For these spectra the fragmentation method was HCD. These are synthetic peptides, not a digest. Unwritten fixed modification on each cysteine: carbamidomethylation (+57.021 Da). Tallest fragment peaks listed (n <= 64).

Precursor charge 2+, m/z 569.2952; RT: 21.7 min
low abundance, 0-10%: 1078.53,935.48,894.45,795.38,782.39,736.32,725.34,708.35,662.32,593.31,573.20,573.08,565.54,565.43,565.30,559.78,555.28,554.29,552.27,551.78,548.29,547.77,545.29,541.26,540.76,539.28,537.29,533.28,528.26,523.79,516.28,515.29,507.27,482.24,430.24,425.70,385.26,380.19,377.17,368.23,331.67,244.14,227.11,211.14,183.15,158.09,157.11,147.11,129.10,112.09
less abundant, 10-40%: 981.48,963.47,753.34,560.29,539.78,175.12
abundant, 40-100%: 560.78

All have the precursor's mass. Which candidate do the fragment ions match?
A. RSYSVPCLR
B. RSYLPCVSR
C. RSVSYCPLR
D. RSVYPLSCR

Selected: C, RSVSYCPLR. Tally of matched b and y ions: 9 for A, 6 for B, 15 for C and 7 for D.

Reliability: firm
Identified fragments: 175.12 y1, 385.26 y3, 545.29 y4, 708.35 y5, 795.38 y6, 894.45 y7, 981.48 y8, 244.14 b2, 430.24 b4, 593.31 b5, 753.34 b6, 377.17 b6++, 425.70 b7++, 963.47 b8, 482.24 b8++, 157.11 y1-H2O, 158.09 y1-NH3, 368.23 y3-NH3, 528.26 y4-NH3, 227.11 b2-NH3, 736.32 b6-NH3, 725.34 a6, 935.48 a8, 560.29 parent-H2O++, 560.78 parent-NH3++, 183.15 internal-PL-CO, 211.14 internal-PL, 112.09 imm. R-NH3